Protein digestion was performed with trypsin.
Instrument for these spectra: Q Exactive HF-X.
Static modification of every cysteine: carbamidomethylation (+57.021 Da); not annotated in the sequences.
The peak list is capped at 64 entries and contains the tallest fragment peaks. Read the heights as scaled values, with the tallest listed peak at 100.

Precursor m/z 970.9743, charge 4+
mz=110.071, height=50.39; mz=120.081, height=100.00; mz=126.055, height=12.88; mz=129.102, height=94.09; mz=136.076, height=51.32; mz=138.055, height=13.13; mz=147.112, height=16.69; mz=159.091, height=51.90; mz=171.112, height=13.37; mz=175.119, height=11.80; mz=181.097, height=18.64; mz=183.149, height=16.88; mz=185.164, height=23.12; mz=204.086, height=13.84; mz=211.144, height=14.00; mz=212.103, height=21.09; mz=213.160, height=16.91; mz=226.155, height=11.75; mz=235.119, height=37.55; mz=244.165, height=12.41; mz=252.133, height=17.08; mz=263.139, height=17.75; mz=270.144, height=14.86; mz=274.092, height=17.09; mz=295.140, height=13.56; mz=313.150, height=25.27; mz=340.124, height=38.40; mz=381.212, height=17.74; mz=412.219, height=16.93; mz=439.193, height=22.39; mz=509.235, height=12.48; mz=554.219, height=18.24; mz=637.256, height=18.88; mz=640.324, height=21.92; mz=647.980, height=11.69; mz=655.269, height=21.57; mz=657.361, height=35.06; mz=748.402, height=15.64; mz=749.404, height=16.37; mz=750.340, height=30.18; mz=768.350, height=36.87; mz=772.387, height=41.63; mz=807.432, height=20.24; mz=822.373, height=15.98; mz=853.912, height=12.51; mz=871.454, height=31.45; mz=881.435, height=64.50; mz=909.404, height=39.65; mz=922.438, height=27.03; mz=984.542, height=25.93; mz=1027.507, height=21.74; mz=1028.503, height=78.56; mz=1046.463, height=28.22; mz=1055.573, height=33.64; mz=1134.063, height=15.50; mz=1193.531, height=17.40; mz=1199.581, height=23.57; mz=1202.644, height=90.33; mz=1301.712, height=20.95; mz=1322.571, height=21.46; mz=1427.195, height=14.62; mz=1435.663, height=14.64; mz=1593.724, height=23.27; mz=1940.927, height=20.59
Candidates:
1. DSHVDTILFPTAWMNVLPHLSAIEFHSAWAMGMR (confidence 99%)
Molecular formula: C177H262N46O47S3; Monoisotopic mass: 3879.8688 Da; Mass error: -0.2 ppm; Intensity explained: 57%; Bonds covered: 20 of 33; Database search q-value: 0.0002; Stretches of unproven order: D1-H3, P10-W13, N15-V16, L17-P18, S21-A22, A28-M33
Identified fragments:
110.07: immonium H
120.08: immonium F
159.09: immonium W
175.12: y1
183.15: int. LP-CO
185.16: int. VL-CO
211.14: int. LP
213.16: int. VL
235.12: int. PH
252.13: int. PTA-H2O
270.14: int. PTA
340.12: b3
439.19: b4
554.22: b5
637.26: b6-H2O
640.32: b12-H2O^2
655.27: b6
750.34: b7-H2O
768.35: b7
822.37: y7
853.91: y15^2
881.44: b8
909.40: y8
922.44: y16^2
1027.51: y18^2
1028.50: b9
1046.46: y9
1134.06: y20^2
1193.53: y10
1199.58: y21^2
1322.57: y11
1427.20: y25^2
1435.66: y12
1593.72: y14
1940.93: parent^2